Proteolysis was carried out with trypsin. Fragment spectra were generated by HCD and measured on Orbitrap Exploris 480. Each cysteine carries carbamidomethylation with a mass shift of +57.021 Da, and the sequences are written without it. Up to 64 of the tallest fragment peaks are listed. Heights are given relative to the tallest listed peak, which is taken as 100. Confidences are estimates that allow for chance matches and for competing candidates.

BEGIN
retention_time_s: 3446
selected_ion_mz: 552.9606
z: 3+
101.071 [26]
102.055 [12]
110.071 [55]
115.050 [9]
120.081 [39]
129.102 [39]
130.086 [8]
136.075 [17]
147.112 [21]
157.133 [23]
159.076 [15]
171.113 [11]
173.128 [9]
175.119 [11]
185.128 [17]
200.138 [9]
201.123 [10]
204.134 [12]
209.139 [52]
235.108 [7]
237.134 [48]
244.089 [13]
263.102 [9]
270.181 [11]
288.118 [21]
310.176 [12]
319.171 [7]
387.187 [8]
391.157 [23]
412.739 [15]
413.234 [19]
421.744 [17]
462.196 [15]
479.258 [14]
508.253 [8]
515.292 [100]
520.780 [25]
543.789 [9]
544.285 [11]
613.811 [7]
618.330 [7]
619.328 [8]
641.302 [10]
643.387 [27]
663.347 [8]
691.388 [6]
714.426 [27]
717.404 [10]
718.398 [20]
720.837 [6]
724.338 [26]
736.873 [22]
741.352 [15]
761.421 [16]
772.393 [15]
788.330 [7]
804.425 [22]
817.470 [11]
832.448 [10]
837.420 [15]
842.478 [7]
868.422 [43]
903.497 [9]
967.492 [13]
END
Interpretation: IAFVEQHATTNANLK
Confidence in the match: 99%
Modifications: none
Error: -1.9 ppm
Backbone bonds with an ion: 7 of 14
Precursor neutral mass: 1655.860 Da
Order not shown by the fragments: E5-H7, T9-L14
What each peak is:
y1: 147.112
y7: 761.421
y8: 832.448
y11++: 613.811
y12++: 663.347
y13++: 736.873
y14++: 772.393
b2: 185.128
y1-H2O: 129.102
y1-NH3: 130.086
a2: 157.133
Q immonium: 101.071
E immonium: 102.055
H immonium: 110.071
F immonium: 120.081